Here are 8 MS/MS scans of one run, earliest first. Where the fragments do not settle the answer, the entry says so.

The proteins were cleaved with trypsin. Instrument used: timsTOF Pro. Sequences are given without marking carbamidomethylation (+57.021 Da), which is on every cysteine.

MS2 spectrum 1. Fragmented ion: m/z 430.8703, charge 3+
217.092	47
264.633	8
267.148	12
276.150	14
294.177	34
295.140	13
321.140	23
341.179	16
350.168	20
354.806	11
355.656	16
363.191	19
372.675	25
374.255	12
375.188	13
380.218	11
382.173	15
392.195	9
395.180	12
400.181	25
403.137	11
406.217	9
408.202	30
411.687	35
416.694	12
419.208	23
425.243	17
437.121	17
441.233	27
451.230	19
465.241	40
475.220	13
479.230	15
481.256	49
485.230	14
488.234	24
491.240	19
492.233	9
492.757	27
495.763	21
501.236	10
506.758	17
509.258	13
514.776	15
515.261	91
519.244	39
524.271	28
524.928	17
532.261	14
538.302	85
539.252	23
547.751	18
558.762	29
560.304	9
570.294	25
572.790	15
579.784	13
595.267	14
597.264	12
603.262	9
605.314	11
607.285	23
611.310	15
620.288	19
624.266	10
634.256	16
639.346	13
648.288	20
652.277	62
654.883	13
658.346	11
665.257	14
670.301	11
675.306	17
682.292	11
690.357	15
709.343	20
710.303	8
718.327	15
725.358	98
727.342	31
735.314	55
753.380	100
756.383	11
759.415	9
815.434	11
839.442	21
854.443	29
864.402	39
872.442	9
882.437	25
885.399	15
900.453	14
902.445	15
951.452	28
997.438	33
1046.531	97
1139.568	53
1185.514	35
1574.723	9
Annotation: no assignments
Sequences that fit: unknown

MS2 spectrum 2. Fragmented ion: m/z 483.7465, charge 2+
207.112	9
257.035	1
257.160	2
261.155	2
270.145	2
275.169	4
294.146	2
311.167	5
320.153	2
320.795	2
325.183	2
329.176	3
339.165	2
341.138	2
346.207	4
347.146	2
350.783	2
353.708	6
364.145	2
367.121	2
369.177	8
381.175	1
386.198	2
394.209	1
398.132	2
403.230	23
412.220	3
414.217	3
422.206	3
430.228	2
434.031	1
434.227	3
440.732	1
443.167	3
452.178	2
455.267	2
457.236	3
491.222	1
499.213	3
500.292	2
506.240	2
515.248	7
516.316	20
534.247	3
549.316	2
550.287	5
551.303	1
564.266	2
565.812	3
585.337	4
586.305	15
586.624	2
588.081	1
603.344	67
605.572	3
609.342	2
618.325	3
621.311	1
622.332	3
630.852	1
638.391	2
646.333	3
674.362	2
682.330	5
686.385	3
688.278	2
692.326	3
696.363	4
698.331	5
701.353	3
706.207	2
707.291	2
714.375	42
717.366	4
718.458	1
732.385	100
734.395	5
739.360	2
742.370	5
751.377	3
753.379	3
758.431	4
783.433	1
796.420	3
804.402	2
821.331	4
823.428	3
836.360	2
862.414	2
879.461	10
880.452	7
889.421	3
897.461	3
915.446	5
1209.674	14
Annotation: 207.112 [a_2] | 364.145 [b_3] | 585.337 [y_6-H2O] | 603.344 [y_6] | 707.291 [b_7] | 714.375 [y_7-H2O] | 732.385 [y_7] | 862.414 [y_8-NH3] | 879.461 [y_8]
Sequences that fit:
1. SFETNGALK | 0.30

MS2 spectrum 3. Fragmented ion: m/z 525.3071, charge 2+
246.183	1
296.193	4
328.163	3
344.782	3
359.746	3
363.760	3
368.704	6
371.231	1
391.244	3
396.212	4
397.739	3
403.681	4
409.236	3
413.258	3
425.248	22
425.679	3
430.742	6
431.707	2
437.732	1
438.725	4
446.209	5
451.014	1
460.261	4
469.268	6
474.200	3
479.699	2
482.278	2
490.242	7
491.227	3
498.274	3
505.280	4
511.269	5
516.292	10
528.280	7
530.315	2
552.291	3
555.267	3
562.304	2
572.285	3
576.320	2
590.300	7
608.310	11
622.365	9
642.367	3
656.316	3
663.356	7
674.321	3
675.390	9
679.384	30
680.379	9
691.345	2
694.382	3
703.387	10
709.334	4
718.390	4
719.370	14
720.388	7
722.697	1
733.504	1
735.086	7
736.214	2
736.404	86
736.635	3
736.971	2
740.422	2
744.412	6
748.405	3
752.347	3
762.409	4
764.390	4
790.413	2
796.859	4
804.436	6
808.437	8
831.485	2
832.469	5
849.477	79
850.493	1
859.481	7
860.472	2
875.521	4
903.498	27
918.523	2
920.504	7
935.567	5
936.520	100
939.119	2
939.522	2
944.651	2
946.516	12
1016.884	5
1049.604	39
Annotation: 246.183 [y_2] | 296.193 [b_3-H2O] | 368.704 [y_7++] | 371.231 [b_4] | 409.236 [y_3] | 425.248 [y_8++] | 516.292 [parent-H2O++] | 622.365 [y_5] | 679.384 [y_6] | 719.370 [y_7-NH3] | 736.404 [y_7] | 804.436 [b_8] | 832.469 [y_8-NH3] | 849.477 [y_8] | 903.498 [b_9] | 918.523 [y_9-H2O] | 936.520 [y_9] | 1049.604 [parent]
Sequences that fit:
1. LSIGGGRYVK | 0.98
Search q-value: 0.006; Protein: Fibroin 2C (A0A8K1W4D4); Order taken from the database: G6-R7

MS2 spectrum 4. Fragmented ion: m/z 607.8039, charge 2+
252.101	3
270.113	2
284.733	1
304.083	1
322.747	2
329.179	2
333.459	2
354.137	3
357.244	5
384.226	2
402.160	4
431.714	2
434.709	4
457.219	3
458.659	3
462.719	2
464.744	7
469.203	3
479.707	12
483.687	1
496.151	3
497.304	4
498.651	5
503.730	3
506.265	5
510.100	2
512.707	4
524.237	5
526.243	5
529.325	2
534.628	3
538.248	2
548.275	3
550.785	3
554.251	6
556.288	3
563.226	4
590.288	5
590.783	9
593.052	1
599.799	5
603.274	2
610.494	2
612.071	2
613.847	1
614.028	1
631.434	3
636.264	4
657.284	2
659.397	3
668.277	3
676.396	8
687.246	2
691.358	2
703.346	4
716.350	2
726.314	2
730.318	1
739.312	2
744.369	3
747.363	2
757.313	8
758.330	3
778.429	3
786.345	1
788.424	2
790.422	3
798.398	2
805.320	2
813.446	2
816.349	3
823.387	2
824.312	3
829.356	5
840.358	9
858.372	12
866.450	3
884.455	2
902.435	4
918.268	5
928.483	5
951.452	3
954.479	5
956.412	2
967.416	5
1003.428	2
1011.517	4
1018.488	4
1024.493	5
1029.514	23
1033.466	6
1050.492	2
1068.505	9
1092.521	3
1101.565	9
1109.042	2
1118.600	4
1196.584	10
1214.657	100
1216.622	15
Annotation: 270.113 [b_5++] | 354.137 [int TDH] | 357.244 [y_3] | 402.160 [b_4] | 464.744 [y_8++] | 469.203 [b_9-H2O++] | 506.265 [y_9-H2O++] | 526.243 [b_10-NH3++] | 529.325 [y_5] | 550.785 [y_10++] | 668.277 [b_6-H2O] | 676.396 [y_6] | 739.312 [b_7-H2O] | 757.313 [b_7] | 813.446 [y_7] | 840.358 [b_8-H2O] | 858.372 [b_8] | 928.483 [y_8] | 1011.517 [y_9-H2O] | 1029.514 [y_9] | 1050.492 [b_10-H2O] | 1068.505 [b_10]
Sequences that fit:
1. NATDHFATPIK | 0.95
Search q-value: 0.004; Order taken from the database: P9-I10

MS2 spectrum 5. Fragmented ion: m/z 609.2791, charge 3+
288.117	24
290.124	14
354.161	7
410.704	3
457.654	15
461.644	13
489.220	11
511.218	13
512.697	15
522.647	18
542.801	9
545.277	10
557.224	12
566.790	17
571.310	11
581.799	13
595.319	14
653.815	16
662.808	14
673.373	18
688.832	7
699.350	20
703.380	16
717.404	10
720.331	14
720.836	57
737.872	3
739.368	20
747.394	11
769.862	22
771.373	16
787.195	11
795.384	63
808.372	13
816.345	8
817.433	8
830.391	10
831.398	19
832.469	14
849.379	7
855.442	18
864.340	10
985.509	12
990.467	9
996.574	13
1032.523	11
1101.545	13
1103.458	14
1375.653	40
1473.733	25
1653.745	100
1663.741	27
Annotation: 288.117 [b_3] | 545.277 [y_10-NH3++] | 653.815 [y_12-H2O++] | 662.808 [y_12++] | 673.373 [y_6] | 720.331 [y_13++] | 769.862 [y_14++] | 855.442 [y_8-NH3] | 1375.653 [y_13-CH4SO] | 1653.745 [y_15]
Sequences that fit:
1. TADVDAM[Oxidation]SFAQGGDRLR | 0.65

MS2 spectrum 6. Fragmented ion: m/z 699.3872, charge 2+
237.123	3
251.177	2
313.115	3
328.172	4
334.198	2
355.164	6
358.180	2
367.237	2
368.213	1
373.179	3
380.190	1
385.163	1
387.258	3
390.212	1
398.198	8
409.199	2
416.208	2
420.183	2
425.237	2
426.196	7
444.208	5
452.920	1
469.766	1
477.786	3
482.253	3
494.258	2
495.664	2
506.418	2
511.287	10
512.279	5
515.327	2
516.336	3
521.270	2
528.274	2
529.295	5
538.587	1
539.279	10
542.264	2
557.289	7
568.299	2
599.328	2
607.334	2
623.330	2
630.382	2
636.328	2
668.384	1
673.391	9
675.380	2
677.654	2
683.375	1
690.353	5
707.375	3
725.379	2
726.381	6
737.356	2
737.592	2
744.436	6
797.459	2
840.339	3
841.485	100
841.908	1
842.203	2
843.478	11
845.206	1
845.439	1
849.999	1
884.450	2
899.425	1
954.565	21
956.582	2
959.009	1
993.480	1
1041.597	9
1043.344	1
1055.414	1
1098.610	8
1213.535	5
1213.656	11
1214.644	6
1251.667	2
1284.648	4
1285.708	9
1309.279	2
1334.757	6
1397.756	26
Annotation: no assignments
Sequences that fit: no peptide assigned

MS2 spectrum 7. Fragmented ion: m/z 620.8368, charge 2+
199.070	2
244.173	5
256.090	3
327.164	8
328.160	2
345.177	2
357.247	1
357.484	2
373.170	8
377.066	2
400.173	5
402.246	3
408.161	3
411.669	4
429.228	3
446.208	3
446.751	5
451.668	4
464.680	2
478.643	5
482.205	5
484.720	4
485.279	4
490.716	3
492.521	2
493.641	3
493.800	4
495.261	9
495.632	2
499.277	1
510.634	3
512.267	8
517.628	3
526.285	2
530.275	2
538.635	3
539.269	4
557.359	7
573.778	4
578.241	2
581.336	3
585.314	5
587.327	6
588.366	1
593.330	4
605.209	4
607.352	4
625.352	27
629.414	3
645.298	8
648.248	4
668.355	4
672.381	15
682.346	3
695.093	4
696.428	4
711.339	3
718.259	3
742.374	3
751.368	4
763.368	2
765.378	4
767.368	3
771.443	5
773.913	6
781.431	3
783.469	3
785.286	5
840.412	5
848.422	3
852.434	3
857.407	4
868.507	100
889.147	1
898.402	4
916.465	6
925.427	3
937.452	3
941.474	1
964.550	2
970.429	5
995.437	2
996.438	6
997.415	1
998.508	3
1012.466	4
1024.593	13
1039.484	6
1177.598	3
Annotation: 199.070 [b_2-H2O] | 256.090 [b_3-H2O] | 357.247 [y_3] | 373.170 [b_4] | 429.228 [int DTVI] | 512.267 [int PVDTV] | 557.359 [y_5] | 625.352 [int PVDTVI] | 672.381 [y_6] | 771.443 [y_7] | 868.507 [y_8] | 1024.593 [y_10]
Sequences that fit:
1. ESGVPVDTVIPK | 0.75

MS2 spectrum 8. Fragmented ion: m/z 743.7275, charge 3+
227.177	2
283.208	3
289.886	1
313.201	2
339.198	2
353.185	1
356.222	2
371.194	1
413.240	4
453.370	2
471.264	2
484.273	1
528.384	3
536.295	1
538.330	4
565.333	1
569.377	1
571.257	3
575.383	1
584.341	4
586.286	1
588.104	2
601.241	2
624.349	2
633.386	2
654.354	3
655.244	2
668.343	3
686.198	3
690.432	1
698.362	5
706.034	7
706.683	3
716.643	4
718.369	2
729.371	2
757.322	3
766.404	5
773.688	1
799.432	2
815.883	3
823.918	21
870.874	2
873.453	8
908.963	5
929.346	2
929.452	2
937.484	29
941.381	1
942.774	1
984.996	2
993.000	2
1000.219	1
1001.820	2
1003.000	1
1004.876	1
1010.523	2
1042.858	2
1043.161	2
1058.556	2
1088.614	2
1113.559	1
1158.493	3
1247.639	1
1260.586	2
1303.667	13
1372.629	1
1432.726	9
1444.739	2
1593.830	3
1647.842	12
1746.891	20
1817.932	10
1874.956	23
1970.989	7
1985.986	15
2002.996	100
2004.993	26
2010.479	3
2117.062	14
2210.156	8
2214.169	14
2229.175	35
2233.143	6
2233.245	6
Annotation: no assignments
Sequences that fit: no reliable match